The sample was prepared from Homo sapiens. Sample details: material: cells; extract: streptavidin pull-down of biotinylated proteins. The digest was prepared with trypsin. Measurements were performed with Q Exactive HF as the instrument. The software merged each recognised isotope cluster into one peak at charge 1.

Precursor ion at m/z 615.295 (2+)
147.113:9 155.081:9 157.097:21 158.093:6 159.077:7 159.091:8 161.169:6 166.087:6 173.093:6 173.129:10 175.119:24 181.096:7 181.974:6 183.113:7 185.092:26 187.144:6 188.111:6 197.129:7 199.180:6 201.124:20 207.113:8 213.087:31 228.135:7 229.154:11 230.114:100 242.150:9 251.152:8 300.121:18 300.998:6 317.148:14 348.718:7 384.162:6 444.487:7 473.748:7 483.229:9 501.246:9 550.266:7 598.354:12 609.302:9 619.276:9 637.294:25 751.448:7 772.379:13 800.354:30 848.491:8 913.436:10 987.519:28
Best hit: SPDSLHYISPN
Match confidence: secure, 99%
Alternatives: nothing close
Monoisotopic mass: 1228.5724 Da
Explained intensity: 57%
Bond coverage: 6 of 10
Precursor neutral mass: 1228.575 Da
Peaks accounted for: y2 (230.114), y3 (317.148), b2 (185.092), b3 (300.121), b6 (637.294), b7 (800.354), b8 (913.436), y2-NH3 (213.087), b6-H2O (619.276), a2 (157.097), a6 (609.302), int. SL-CO (173.129), int. SL-H2O (183.113), int. SL (201.124), int. LH (251.152), int. SLHY (501.246), int. PDSLH (550.266)